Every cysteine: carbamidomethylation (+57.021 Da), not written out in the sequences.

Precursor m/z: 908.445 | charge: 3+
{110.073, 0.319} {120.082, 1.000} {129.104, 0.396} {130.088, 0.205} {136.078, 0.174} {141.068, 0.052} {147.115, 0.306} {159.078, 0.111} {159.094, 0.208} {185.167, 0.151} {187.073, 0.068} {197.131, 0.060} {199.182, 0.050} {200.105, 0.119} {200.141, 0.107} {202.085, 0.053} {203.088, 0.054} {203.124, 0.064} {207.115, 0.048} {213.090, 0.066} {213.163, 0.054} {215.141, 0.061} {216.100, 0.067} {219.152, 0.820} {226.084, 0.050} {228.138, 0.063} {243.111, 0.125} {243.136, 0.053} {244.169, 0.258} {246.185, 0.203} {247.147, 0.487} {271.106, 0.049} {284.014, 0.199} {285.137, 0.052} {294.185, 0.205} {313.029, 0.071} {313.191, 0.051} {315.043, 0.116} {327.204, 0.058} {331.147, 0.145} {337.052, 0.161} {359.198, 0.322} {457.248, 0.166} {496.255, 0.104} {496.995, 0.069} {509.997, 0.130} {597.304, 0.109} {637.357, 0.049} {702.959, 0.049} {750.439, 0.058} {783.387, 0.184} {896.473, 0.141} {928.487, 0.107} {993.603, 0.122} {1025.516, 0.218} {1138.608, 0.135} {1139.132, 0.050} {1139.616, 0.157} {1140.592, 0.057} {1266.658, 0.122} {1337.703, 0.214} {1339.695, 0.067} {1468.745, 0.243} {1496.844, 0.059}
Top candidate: FVMSNSFTNQVMAQIELWTHPDK (confidence 99%)
Modified residues: none
Chemical formula: C122H183N31O36S2
Neutral mass: 2722.313 Da
Residues the ladder does not order: F1-V2, M3-V11, P21-D22
Annotation: H immonium = 110.073, F immonium = 120.082, y(1)-H2O = 129.104, y(1)-NH3 = 130.088, y(1) = 147.115, W immonium = 159.094, int AQ = 200.105, int QV-CO = 200.141, int SN = 202.085, int MA = 203.088, int PD = 213.090, int IE-CO = 215.141, int TN = 216.100, a(2) = 219.152, int QV = 228.138, int NQ = 243.111, int IE = 243.136, b(2) = 247.147, int AQI = 313.191, int MAQ = 331.147, y(3) = 359.198, y(4) = 496.255, y(5) = 597.304, y(6) = 783.387, y(7) = 896.473, y(8) = 1025.516, y(9) = 1138.608, y(9) 13C = 1139.616, y(10) = 1266.658, y(11) = 1337.703, y(12) = 1468.745

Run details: Species: Homo sapiens. These are HCD spectra.